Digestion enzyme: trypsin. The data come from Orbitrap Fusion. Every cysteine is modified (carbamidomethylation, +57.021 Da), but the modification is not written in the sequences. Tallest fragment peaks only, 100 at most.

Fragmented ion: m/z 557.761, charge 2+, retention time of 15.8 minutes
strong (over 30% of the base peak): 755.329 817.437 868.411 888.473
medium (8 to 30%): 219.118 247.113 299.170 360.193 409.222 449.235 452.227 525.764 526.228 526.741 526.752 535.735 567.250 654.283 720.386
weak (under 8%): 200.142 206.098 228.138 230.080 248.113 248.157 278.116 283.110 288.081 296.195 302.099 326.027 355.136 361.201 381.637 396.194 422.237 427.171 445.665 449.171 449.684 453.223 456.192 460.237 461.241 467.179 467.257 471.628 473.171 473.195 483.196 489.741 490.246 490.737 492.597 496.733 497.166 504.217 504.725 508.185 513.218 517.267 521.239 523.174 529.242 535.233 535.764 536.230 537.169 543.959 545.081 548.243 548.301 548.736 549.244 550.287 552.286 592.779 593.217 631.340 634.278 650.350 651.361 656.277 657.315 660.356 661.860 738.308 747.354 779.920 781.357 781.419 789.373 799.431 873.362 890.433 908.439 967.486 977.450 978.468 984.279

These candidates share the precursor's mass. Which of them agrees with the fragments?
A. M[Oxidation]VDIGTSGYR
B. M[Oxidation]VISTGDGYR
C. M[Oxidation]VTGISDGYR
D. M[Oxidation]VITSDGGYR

D, i.e. M[Oxidation]VITSDGGYR. Count the b and y ions that match: 3 for A, 6 for B, 3 for C and 9 for D.

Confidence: 99%
Identified fragments: 755.33 = y7; 868.41 = y8; 654.28 = y6; 452.23 = y4; 219.12 = a2; 525.76 = parent-CH4SO 2+; 360.19 = b3; 247.11 = b2; 567.25 = y5; 296.20 = b3-CH4SO; 549.24 = parent-NH3 2+; 461.24 = b4; 967.49 = y9; 738.31 = y7-NH3
Probably co-isolated: NIAPASVTGTGK/2 at m/z 558.30, with 299.17 = b3; 467.26 = b5; 720.39 = y8; 817.44 = y9; 888.47 = y10